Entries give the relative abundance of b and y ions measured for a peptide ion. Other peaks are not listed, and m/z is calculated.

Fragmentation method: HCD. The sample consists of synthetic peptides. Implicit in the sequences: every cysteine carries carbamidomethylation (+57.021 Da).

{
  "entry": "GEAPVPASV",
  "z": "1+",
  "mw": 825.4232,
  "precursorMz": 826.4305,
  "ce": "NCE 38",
  "mzs": [118.086,187.071,205.118,258.108,276.155,355.161,373.208,454.230,472.277,569.329],
  "intensities": [42,295,442,406,153,304,999,23,22,13],
  "ann": ["y1+","b2+","y2+","b3+","y3+","b4+","y4+","b5+","y5+","y6+"]
}

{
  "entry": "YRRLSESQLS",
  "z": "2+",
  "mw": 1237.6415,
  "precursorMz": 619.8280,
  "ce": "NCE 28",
  "mzs": [106.050,219.134,320.172,403.219,434.225,446.735,476.273,510.765,567.307,805.432,919.484],
  "intensities": [27,197,39,465,39,151,75,423,999,48,63],
  "ann": ["y1+","y2+","b2+","b6++","y4+","b7++","b3+","b8++","b9++","b6+","y8+"]
}

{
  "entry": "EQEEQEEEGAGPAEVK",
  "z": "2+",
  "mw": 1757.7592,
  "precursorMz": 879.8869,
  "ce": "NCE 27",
  "mzs": [147.113,246.181,258.108,375.224,387.151,446.261,516.194,543.314,600.335,622.294,644.252,671.372,686.815,728.394,751.336,773.295,815.366,857.436,902.337,986.479,1031.380,1088.401,1115.521,1159.439,1216.460,1243.580,1372.623,1384.550,1501.665,1513.593,1612.661],
  "intensities": [185,384,446,175,406,36,209,354,999,52,128,226,19,919,55,142,25,619,105,726,90,40,697,96,51,412,302,22,327,39,19],
  "ann": ["y1+","y2+","b2+","y3+","b3+","y4+","b4+","y5+","y6+","y12++","b5+","y7+","y13++","y8+","y14++","b6+","y15++","y9+","b7+","y10+","b8+","b9+","y11+","b10+","b11+","y12+","y13+","b13+","y14+","b14+","b15+"]
}

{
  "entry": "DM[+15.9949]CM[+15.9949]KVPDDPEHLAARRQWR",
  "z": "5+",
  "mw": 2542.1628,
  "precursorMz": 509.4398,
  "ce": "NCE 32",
  "mzs": [175.119,263.070,323.183,349.619,352.877,361.198,398.564,399.153,401.233,423.100,436.752,441.578,472.270,473.929,489.257,512.271,528.812,550.613,570.136,582.964,597.342,615.987,658.685,661.863,698.231,710.389,767.903,797.299,825.416,873.943],
  "intensities": [20,57,5,68,3,5,101,12,2,35,5,18,34,999,6,233,46,129,41,914,72,19,5,18,38,171,43,14,56,15],
  "ann": ["y1+","b2+","y4++","b5++","y8+++","y2+","y9+++","b6++","y5++","b3+","y6++","y10+++","y7++","y11+++","y3+","y12+++","y8++","y13+++","b4+","y14+++","y9++","y15+++","y16+++","y10++","b5+","y11++","y12++","b6+","y13++","y14++"]
}

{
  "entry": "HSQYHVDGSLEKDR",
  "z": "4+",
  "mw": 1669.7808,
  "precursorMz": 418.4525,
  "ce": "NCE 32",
  "mzs": [175.119,209.624,225.098,274.145,290.146,327.143,330.687,337.814,353.157,374.203,376.677,385.863,402.714,418.241,434.191,440.218,460.228,462.702,499.564,506.218,509.762,511.915,516.220,547.283,562.760,578.291,627.281,653.279,659.823,660.367,747.400,752.347,804.421,867.374,919.448,924.396,1011.428,1018.516],
  "intensities": [641,73,209,28,550,609,92,30,176,78,188,79,235,999,313,27,309,467,10,509,181,62,383,733,27,117,12,192,42,118,36,32,111,11,150,6,24,45],
  "ann": ["y1+","y3++","b2+","y4++","y2+","b5++","y5++","b9+++","b3+","y6++","b6++","y10+++","y7++","y3+","b7++","y11+++","y8++","b8++","b13+++","b9++","y9++","y13+++","b4+","y4+","b10++","y10++","b11++","b5+","y11++","y5+","y6+","b6+","y7+","b7+","y8+","b8+","b9+","y9+"]
}

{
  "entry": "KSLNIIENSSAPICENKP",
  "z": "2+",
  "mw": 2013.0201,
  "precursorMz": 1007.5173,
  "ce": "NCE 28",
  "mzs": [244.166,556.345,647.282,669.429,798.472,857.419,912.515,943.470,949.986,1086.579,1157.616,1345.605,1367.753,1458.689],
  "intensities": [240,705,266,541,493,757,239,272,438,202,999,218,187,215],
  "ann": ["y2+","b5+","y5+","b6+","b7+","y7+","b8+","y17++","b17++","b10+","b11+","y12+","b13+","y13+"]
}

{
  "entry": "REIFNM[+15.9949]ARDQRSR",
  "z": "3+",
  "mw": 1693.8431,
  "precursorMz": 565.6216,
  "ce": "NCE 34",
  "mzs": [175.119,262.151,273.655,273.659,286.151,331.172,399.235,444.742,517.764,575.277,575.281,660.346,661.338,717.357,760.873,769.878],
  "intensities": [761,203,442,442,150,161,123,160,140,999,999,223,216,128,141,351],
  "ann": ["y1+","y2+","b4++","y4++","b2+","y5++","b3+","y7++","b8++","b9++","y9++","b5+","y5+","b11++","b12++","y12++"]
}

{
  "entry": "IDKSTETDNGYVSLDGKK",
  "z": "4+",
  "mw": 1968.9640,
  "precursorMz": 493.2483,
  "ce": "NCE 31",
  "mzs": [147.113,229.118,275.208,324.190,332.229,337.671,373.724,432.886,447.256,455.256,483.766,560.340,647.372,648.825,674.336,746.441,775.383,966.525],
  "intensities": [260,116,45,148,202,43,99,53,338,58,174,216,999,54,137,327,89,56],
  "ann": ["y1+","b2+","y2+","y6++","y3+","b6++","y7++","y12+++","y4+","y8++","y9++","y5+","y6+","y12++","b6+","y7+","b7+","y9+"]
}

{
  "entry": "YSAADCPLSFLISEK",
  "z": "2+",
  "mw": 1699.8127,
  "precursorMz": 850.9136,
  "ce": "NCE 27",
  "mzs": [147.113,251.103,276.155,322.140,363.187,393.177,476.271,508.204,517.300,589.356,597.315,654.829,668.234,690.347,725.866,736.424,765.287,769.382,823.456,878.371,936.540,965.403,1033.593,1112.472,1193.623,1225.556,1308.650,1338.640,1379.688,1425.672,1450.725,1537.757],
  "intensities": [51,164,41,241,450,134,157,206,47,137,135,21,124,33,128,124,7,48,202,28,63,11,999,23,395,28,450,30,225,4,98,32],
  "ann": ["y1+","b2+","y2+","b3+","y3+","b4+","y4+","b5+","y9++","y5+","y10++","y11++","b6+","y12++","y13++","y6+","b7+","y14++","y7+","b8+","y8+","b9+","y9+","b10+","y10+","b11+","y11+","b12+","y12+","b13+","y13+","y14+"]
}

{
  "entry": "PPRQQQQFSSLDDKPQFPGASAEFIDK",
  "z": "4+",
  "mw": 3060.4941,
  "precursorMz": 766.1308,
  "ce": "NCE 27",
  "mzs": [147.113,262.140,368.198,375.224,432.228,505.762,517.761,549.278,591.295,592.794,649.336,676.669,703.851,706.849,722.372,764.363,825.412,828.410,847.410,904.436,937.463,956.470,988.821,1014.500,1026.500,1034.515,1100.034],
  "intensities": [351,287,147,100,405,354,273,167,120,175,125,382,158,142,251,359,231,220,327,162,670,999,399,208,259,892,212],
  "ann": ["y1+","y2+","b6++","y3+","b7++","b8++","y10++","b9++","y11++","b10++","b11++","b17+++","y13++","b12++","y6+","b13++","y15++","b14++","b23+++","y24+++","y9+","y25+++","y26+++","b17++","y19++","y10+","y20++"]
}

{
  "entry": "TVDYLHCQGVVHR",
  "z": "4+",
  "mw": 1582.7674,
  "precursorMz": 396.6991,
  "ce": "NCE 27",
  "mzs": [156.593,175.119,201.123,206.127,255.661,284.172,312.178,316.150,331.500,369.194,411.246,423.549,428.216,461.891,479.214,494.914,496.746,510.315,537.737,553.288,567.336,634.819,692.333,695.395,729.357,855.425,992.484,1074.467],
  "intensities": [70,250,228,149,36,34,444,30,71,76,999,104,154,272,19,18,797,147,10,560,328,258,360,115,7,330,33,16],
  "ann": ["y2++","y1+","b2+","y3++","y4++","y5++","y2+","b3+","y8+++","y9+++","y3+","y10+++","y7++","y11+++","b4+","y12+++","y8++","y4+","b9++","y9++","y5+","y10++","y11++","y6+","b6+","y7+","y8+","b9+"]
}

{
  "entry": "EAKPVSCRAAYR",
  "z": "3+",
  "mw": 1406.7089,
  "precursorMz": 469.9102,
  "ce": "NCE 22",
  "mzs": [175.119,201.087,318.682,329.182,398.698,409.219,426.235,442.214,480.257,491.748,535.774,540.274,604.322,617.306,639.840],
  "intensities": [11,14,3,15,5,5,3,36,9,28,3,999,76,5,8],
  "ann": ["y1+","b2+","y5++","b3+","y6++","y3+","b4+","y7++","y4+","y8++","b10++","y9++","y10++","b11++","y11++"]
}